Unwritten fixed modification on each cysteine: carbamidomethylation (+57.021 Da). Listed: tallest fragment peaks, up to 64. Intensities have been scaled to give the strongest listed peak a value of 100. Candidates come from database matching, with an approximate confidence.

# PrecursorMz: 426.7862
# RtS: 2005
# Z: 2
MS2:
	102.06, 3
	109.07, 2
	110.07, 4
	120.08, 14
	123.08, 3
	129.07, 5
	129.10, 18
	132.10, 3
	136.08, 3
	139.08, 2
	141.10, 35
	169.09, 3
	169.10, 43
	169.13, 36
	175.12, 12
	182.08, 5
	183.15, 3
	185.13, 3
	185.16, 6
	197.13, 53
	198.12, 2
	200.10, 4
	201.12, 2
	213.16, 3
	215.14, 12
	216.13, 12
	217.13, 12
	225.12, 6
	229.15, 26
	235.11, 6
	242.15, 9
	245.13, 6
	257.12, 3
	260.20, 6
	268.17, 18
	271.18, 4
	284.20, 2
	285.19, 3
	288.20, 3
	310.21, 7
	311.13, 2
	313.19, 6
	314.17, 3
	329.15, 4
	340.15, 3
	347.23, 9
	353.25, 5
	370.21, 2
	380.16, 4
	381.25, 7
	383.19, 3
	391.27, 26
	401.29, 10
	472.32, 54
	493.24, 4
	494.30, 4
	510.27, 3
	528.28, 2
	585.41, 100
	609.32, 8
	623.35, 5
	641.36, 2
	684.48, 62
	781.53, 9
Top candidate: APVIALLR
How sure: near certain, 99%
Mods: none; Chemical formula: C40H73N11O9; Error: -1.7 ppm; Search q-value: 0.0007; Cleavage: one end was not made by the enzyme; Residues whose order the peaks leave open: none
Interpreted peaks: a2 (141.10) | b2 (169.10) | internal-PV-CO (169.13) | y1 (175.12) | internal-IA (185.13) | internal-VI-CO (185.16) | internal-PV (197.13) | internal-VI (213.16) | b3 (268.17) | y2-NH3 (271.18) | internal-VIA (284.20) | y2 (288.20) | internal-PVI (310.21) | a4 (353.25) | b4 (381.25) | y7++ (391.27) | y3 (401.29) | y4 (472.32) | y5 (585.41) | y6 (684.48) | y7 (781.53)

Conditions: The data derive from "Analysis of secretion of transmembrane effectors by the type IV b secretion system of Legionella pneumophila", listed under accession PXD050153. The origin of the sample is Legionella pneumophila. The protein sample was treated with trypsin for digestion. Run on Q Exactive, fragmented with HCD.